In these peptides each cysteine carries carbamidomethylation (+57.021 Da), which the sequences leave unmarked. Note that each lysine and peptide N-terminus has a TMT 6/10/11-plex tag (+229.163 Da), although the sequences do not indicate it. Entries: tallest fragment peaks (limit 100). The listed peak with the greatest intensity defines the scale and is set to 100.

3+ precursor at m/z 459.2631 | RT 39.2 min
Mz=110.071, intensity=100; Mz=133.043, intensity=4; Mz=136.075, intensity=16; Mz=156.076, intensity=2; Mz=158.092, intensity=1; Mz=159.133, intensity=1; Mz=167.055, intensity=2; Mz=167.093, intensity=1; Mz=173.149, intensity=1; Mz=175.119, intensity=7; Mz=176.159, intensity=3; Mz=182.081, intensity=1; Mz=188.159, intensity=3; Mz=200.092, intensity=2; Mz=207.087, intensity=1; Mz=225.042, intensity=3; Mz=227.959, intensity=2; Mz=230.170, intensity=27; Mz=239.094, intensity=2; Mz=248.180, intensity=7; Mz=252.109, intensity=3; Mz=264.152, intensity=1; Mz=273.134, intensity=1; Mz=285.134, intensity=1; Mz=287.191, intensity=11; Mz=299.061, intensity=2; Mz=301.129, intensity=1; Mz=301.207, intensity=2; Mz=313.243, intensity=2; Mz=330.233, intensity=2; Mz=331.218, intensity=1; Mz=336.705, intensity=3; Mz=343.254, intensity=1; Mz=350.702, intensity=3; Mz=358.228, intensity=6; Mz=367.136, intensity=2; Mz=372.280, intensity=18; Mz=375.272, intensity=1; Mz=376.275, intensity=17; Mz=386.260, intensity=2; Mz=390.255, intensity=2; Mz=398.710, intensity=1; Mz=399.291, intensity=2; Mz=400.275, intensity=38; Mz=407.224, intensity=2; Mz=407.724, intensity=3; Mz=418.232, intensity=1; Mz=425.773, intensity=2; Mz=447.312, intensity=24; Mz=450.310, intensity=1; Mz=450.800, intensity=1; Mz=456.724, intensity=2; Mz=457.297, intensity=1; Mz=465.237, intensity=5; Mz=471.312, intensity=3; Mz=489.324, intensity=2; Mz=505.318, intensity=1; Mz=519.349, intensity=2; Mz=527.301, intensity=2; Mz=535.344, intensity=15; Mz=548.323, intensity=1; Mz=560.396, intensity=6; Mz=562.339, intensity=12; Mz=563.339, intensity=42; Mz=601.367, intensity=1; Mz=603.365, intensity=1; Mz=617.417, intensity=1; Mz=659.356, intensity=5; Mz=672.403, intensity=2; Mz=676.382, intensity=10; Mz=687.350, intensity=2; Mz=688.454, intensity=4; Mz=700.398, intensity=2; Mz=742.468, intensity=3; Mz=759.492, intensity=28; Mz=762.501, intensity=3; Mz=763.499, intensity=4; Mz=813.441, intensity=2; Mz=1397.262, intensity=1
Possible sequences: {"GIYHNDAK": "99%"}
Mods: only the fixed ones | Formula: C56[13C]8H100N14[15N]2O17 | Theoretical neutral mass: 1374.7661 Da | Mass error: +1.0 ppm | Bond coverage: 7 of 7 | Species: Drosophila melanogaster | Neutral mass: 1374.767 Da | Residues the ladder does not order: none
Labelled peaks: 376.28 -> y1, 447.31 -> y2, 562.34 -> y3, 676.38 -> y4, 813.44 -> y5, 407.22 -> y5(2+), 287.19 -> b1, 400.28 -> b2, 563.34 -> b3, 700.40 -> b4, 350.70 -> b4(2+), 407.72 -> b5(2+), 465.24 -> b6(2+), 659.36 -> y4-NH3, 398.71 -> y5-NH3(2+), 456.72 -> b6-NH3(2+), 372.28 -> a2, 535.34 -> a3, 672.40 -> a4, 252.11 -> int(HN), 273.13 -> int(YH-CO), 301.13 -> int(YH), 367.14 -> int(HND), 110.07 -> imm(H), 136.08 -> imm(Y), 230.17 -> intact tag

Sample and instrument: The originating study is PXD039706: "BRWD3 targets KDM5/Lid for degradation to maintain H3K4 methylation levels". The sample material stems from Drosophila melanogaster. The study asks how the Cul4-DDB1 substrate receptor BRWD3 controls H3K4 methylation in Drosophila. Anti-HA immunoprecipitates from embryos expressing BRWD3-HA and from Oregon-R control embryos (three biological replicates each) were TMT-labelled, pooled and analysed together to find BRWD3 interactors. Sample conditions: material: embryos; time: 18-24 h after egg laying; extract: anti-HA immunoprecipitation; mixed conditions: BRWD3-HA IP and Oregon-R control IP, 3 replicates each. Digestion protease: trypsin. Fragmentation by HCD; spectra measured on Orbitrap Fusion.